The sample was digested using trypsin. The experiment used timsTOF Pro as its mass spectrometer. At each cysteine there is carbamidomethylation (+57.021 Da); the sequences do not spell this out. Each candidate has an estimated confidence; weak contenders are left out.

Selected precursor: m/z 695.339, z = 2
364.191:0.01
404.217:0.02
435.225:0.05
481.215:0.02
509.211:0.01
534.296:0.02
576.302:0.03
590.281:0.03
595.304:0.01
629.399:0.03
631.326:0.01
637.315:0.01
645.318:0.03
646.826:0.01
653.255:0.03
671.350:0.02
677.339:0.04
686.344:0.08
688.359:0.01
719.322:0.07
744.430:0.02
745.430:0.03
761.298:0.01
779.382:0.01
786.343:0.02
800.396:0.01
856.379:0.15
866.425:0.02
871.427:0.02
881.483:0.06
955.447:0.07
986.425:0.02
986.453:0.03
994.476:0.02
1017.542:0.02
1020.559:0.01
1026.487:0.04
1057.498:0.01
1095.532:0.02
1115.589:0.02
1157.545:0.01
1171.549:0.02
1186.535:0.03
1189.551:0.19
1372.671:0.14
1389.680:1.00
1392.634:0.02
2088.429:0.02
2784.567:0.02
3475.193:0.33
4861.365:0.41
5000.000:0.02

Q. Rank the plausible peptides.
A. TVYAVHEADAEGK, probability 99%

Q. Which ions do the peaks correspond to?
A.
364.191,b3
404.217,y4
435.225,b4
534.296,b5
590.281,y6
671.350,b6
686.344,p-H2O^2
719.322,y7
800.396,b7
856.379,y8
871.427,b8
955.447,y9
986.453,b9
1026.487,y10
1057.498,b10
1171.549,y11-H2O
1186.535,b11
1189.551,y11

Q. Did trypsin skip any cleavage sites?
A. No missed sites.

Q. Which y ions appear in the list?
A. y4, y6, y7, y8, y9, y10 and y11.

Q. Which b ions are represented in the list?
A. b3, b4, b5, b6, b7, b8, b9, b10 and b11.

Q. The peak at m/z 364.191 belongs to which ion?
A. For m/z 364.191, the assignment is b3: the first 3 residues (TVY), charge 1+.